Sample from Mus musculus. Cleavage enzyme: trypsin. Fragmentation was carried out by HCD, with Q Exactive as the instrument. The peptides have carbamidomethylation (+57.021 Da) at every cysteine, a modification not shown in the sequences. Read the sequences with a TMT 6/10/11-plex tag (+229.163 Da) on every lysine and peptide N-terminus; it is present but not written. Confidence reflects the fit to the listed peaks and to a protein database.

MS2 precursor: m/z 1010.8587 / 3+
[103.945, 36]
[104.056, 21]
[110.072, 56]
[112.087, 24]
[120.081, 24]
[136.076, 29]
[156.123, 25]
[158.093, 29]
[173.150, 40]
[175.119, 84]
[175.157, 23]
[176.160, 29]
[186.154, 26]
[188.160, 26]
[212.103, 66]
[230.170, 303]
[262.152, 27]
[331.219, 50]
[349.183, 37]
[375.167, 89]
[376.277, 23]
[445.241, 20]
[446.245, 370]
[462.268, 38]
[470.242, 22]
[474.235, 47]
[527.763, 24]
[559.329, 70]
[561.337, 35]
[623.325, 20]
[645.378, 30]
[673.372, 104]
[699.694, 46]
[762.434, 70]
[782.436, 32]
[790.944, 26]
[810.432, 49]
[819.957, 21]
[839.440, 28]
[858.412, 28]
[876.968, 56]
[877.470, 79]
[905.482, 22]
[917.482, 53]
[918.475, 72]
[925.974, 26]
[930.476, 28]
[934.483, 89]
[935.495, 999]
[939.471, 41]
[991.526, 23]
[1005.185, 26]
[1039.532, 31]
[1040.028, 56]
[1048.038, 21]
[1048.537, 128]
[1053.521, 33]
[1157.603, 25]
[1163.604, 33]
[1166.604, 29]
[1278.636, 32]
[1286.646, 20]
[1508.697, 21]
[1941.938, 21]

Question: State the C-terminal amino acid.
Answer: Arginine [R].

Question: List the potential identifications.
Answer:
#1 TDLNHENLKGGDDLDPNYVLSSR (prob. 0.99)

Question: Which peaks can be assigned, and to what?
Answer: 935.495: y8 | 446.245: b2 | 230.170: tag ion | 1048.537: b15++ | 673.372: b4 | 375.167: internal PNY | 934.483: b13++ | 175.119: y1 | 877.470: b12++ M+1 | 918.475: y8-NH3 | 762.434: b9++ | 559.329: b3 | 212.103: internal PN | 876.968: b12++ | 110.072: Imm-H | 1040.028: b15-NH3++ | 917.482: y8-H2O | 331.219: b1 | 810.432: b5 | 474.235: internal PNYV | 939.471: b6 | 462.268: y4 | 349.183: y3 | 561.337: y5 | 1053.521: b7 | 1163.604: y10 | 782.436: b10-NH3++ | 1278.636: y11 | 1039.532: b15-H2O++ | 645.378: a4 | 158.093: y1-NH3 | 1166.604: b8 | 136.076: Imm-Y | 262.152: y2 | 1005.185: precursor-NH3+++ | 925.974: b13-NH3++ | 790.944: b10++ | 112.087: Imm-R-NH3 | 470.242: b6++ | 445.241: y4-NH3

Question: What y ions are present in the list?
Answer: y1, y2, y3, y4, y5, y8, y10 and y11.

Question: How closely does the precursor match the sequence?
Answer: m/z (calc) = 1010.8559; error = +2.7 ppm.

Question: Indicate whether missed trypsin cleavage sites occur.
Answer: Uncut after K9; total 1.

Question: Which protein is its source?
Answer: Creatine kinase M-type (Ckm, P07310), residues 108 to 130.